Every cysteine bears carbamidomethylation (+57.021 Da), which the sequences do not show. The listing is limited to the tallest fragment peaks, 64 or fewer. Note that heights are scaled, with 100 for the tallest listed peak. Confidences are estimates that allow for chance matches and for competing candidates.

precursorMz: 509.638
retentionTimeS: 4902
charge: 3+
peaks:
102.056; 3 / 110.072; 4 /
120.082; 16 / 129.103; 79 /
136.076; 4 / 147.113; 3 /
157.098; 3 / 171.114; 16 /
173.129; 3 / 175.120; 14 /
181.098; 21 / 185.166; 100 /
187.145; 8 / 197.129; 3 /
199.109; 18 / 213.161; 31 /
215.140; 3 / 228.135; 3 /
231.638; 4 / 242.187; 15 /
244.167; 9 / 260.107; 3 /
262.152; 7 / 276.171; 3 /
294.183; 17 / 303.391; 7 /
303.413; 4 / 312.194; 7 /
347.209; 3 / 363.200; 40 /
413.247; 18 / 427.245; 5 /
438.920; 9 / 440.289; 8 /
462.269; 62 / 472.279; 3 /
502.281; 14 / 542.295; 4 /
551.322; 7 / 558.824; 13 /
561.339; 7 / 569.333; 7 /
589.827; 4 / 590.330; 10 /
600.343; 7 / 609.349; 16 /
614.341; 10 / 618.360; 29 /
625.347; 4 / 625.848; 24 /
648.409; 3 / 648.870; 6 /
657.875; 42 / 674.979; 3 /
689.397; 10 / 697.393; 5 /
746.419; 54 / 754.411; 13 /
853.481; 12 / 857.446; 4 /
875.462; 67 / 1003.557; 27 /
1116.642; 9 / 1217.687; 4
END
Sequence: IVPTLKEGAGVVTSR [confident, 99%]
PTMs: none
Formula: C67H119N19O21
Theoretical neutral mass: 1525.8828 Da
Bond coverage: 13 of 14
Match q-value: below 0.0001
Organism: Drosophila melanogaster
Measured neutral mass: 1525.892 Da
Order not shown by the fragments: I1-V2
Fragment ions: 102.056 -> immonium E; 129.103 -> int GV-CO; 157.098 -> int GV; 171.114 -> int PT-CO; 175.120 -> y1; 181.098 -> int PT-H2O; 185.166 -> a2; 187.145 -> int TL-CO; 197.129 -> int VP; 199.109 -> int PT; 213.161 -> b2; 215.140 -> int TL; 228.135 -> int AGV; 231.638 -> y4 2+; 242.187 -> int LK; 262.152 -> y2; 294.183 -> int PTL-H2O; 312.194 -> int PTL; 363.200 -> y3; 438.920 -> y13 3+; 440.289 -> int PTLK; 462.269 -> y4; 472.279 -> int TLKE; 502.281 -> y10 2+; 558.824 -> y11 2+; 561.339 -> y5; 569.333 -> int PTLKE; 600.343 -> y6-H2O; 609.349 -> y12 2+; 618.360 -> y6; 648.870 -> y13-H2O 2+; 657.875 -> y13 2+; 689.397 -> y7; 746.419 -> y8; 857.446 -> y9-H2O; 875.462 -> y9; 1003.557 -> y10; 1116.642 -> y11; 1217.687 -> y12

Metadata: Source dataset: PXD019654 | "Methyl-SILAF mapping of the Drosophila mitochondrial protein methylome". Taxon: Drosophila melanogaster. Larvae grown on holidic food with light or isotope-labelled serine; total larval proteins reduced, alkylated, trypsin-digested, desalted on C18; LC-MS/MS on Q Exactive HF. Cleaved with trypsin. Fragmentation method: HCD.